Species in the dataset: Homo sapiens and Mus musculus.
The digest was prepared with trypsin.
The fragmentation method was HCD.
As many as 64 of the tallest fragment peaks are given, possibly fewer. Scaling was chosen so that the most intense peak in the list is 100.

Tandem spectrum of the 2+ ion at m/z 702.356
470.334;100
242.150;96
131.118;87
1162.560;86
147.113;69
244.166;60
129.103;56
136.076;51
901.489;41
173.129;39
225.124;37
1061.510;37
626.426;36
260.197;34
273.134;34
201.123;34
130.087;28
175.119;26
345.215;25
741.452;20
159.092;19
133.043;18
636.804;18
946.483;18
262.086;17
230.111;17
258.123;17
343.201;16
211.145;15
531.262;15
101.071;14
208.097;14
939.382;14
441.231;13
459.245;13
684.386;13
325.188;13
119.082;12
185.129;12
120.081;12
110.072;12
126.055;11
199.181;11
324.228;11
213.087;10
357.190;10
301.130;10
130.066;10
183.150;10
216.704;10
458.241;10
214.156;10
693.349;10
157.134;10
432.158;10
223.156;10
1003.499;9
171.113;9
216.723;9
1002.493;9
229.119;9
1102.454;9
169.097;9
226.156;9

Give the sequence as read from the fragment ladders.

The precursor's neutral mass is 1402.697 Da, given m/z 702.356 and charge 2+.

y series, C-terminal end first, starting from the mass of water plus a proton (19.018):
y1 147.113: +128.095 = K
y2 260.197: +113.084 = L/I
y4 470.334: +210.137 = perhaps L/I + P (order unknown)
y? 626.426: +156.092 = perhaps R, or G + V (order unknown)
y? 741.452: +115.026 = D
y? 901.489: +160.037 = C(+57.02)
y? 1061.510: +160.021 = C(+57.02)
y? 1162.560: +101.050 = T
Subtracting the last y ion from MH+: 241.14 = perhaps L/I + Q (order unknown)

The b-ion series, read from the N-terminus, with a start of 1.007 (one proton):
b2 242.150: +241.143 = perhaps L/I + Q (order unknown)
b3 343.201: +101.051 = T

What the steps support is <241.143>TC(cam)C(cam)D<156.092><210.137>LK; they leave the rest open. L is written for L/I.

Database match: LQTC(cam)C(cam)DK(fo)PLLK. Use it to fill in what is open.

LQ accounts for the 241.143 gap (calc. 241.143).
K(fo) accounts for the 156.092 gap (calc. 156.090).
PL accounts for the 210.137 gap (calc. 210.137).
Its calculated mass is 1402.695 Da, and the precursor gives 1402.697.

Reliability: high, 90%
Ion assignments: 470.334 y4, 242.150 b2, 1162.560 y9, 147.113 y1, 129.103 y1-H2O, 901.489 y7, 225.124 b2-NH3, 1061.510 y8, 626.426 y5, 260.197 y2, 130.087 y1-NH3, 741.452 y6, 133.043 imm. C(cam), 636.804 y10-H2O^2+, 262.086 int(TC(cam)), 343.201 b3, 211.145 int(PL), 531.262 y8^2+, 101.071 imm. Q, 325.188 b3-H2O, 324.228 int(PLL), 183.150 int(PL-CO), 214.156 a2, 693.349 prec-H2O^2+, 432.158 int(C(cam)DK(fo))